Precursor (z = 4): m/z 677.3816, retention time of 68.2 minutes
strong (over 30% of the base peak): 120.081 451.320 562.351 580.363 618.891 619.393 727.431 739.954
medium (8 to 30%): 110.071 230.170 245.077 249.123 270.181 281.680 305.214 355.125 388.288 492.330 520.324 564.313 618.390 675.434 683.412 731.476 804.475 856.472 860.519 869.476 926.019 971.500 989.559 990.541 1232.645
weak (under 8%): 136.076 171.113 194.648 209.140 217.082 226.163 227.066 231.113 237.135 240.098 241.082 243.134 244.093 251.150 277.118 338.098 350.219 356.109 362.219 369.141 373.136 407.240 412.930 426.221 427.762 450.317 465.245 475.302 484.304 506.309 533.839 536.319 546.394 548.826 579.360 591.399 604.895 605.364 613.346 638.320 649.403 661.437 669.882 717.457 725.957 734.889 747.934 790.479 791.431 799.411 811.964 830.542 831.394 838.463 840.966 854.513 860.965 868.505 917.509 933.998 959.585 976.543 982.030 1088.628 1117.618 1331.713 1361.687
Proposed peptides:
1. LGVLHVGQK[TMTpro]LEEQDEFEK[TMTpro] - 0.99
Mods: a TMTpro tag on K9 and a TMTpro tag on K18
Molecular formula: C109[13C]14H198N26[15N]4O37
Monoisotopic mass: 2705.4885 Da
Precursor mass error: +3.2 ppm
Share of listed intensity explained: 74%
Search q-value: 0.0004
Organism: Mus musculus
Order not shown by the fragments: L1-G2, L4-H5, G7-Q8, E12-Q13
Fragment assignments: 451.320 (y1+); 226.163 (y1++); 580.363 (y2+); 727.431 (y3+); 856.472 (y4+); 971.500 (y5+); 171.113 (b2+); 270.181 (b3+); 520.324 (b5+); 619.393 (b6+); 804.475 (b8+); 618.891 (b9++); 412.930 (b9+++); 675.434 (b10++); 739.954 (b11++); 868.505 (b13++); 926.019 (b14++); 990.541 (b15++); 562.351 (y2-H2O+); 281.680 (y2-H2O++); 838.463 (y4-H2O+); 917.509 (b14-NH3++); 982.030 (b15-NH3++); 492.330 (a5+); 591.399 (a6+); 209.140 (int(HV-CO)); 217.082 (int(DE-CO)); 227.066 (int(DE-H2O)); 237.135 (int(HV)); 243.134 (int(LE)); 244.093 (int(QD)); 245.077 (int(DE)); 249.123 (int(EF-CO)); 251.150 (int(LH)); 277.118 (int(EF)); 350.219 (int(VLH)); 355.125 (int(EQD-H2O)); 373.136 (int(EQD)); 407.240 (int(GVLH)); 546.394 (int(K[TMTpro]L)); 618.390 (int(GQK[TMTpro])); 717.457 (int(VGQK[TMTpro])); 731.476 (int(GQK[TMTpro]L)); 110.071 (H immonium); 120.081 (F immonium); 305.214 (whole tag)

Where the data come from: The study's record names Acyrthosiphon pisum and Mus musculus. Experimental condition: material: tissue membrane protein fraction (pooled TMT mix of six tissues); tmt channels: kidney, heart, brain, liver, brown adipose tissue, white adipose tissue (2 replicates each), tissue mixture; extract: SDC-ACE enriched de-palmitoylated peptides; method: TMTpro labelling, high pH RP fractionation, Orbitrap Exploris 480, HCD; fraction: high pH fraction 05. Protease used: trypsin. Spectra were acquired by HCD fragmentation.